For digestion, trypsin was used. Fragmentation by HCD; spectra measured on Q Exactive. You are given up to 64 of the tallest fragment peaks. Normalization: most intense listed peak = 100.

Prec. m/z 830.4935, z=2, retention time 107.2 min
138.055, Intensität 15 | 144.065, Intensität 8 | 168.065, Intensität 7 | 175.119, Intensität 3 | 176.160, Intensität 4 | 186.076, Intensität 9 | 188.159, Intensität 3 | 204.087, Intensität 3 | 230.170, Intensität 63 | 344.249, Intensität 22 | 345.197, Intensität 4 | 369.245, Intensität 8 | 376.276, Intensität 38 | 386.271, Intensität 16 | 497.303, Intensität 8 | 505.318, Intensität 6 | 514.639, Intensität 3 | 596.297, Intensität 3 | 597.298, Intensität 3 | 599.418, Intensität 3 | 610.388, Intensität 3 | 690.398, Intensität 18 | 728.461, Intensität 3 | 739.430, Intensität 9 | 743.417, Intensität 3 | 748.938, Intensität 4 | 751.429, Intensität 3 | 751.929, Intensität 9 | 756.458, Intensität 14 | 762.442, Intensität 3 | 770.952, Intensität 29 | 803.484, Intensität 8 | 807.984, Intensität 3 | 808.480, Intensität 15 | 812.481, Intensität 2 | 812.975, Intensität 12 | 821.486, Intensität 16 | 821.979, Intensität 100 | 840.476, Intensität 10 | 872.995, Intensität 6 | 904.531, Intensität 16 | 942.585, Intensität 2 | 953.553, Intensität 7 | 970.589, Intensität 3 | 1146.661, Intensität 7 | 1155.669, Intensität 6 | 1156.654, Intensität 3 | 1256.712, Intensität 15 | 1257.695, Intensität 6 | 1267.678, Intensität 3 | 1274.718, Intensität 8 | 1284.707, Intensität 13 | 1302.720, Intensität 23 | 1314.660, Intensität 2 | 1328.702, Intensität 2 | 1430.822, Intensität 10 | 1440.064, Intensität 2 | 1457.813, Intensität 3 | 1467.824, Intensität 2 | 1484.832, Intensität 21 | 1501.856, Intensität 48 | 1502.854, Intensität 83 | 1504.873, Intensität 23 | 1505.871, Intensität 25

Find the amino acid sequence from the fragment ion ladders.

At charge 2+, a precursor m/z of 830.4935 gives a neutral mass of 1658.972 Da.

The y-ion series, read from the C-terminus, with a start of 19.018 (water plus a proton):
y1 376.276: +357.258 = K(+229.16)
y2 505.318: +129.042 = E
y4 690.398: +185.080 = a gap (could be A + N, or G + Q, in either order)
y5 803.484: +113.086 = L/I
y6 904.531: +101.047 = T
y8 1146.661: +242.130 = a gap (could be E + L/I, in either order)
y9 1274.718: +128.057 = Q
Delta (MH+ - last y): 385.26 = R with the terminal +229.16

b series from the N-terminal end, starting value H+ (1.007):
b1 386.271: +385.264 = R with the terminal +229.16
b? 756.458: +370.187 = a gap that this step does not resolve
b? 970.589: +214.131 = a gap (could be L/I + T, in either order)
b? 1155.669: +185.080 = a gap (could be A + N, or G + Q, in either order)
b? 1284.707: +129.038 = E
MH+ - H2O - last b ion: 357.26 = K(+229.16)

Partial sequence: [TMT6plex]-RQ[242.130]TL[185.080]EK[TMT6plex]. L = Leu or Ile.

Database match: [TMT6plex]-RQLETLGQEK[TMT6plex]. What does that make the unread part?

- LE: calculated 242.127, observed 242.130
- GQ: calculated 185.080, observed 185.080
Total: 1658.972 Da calculated, 1658.972 Da from the precursor.

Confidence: 0.99
Assignments:
230.170	intact tag
376.276	y1
386.271	b1
497.303	b2-NH3
505.318	y2
599.418	a3
610.388	b3-NH3
690.398	y4
728.461	a4
739.430	b4-NH3
756.458	b4
803.484	y5
821.486	prec-H2O²⁺
821.979	prec-NH3²⁺
840.476	b5-NH3
904.531	y6
970.589	b6
1146.661	y8
1155.669	b8
1256.712	y9-H2O
1257.695	y9-NH3
1267.678	b9-NH3
1274.718	y9
1284.707	b9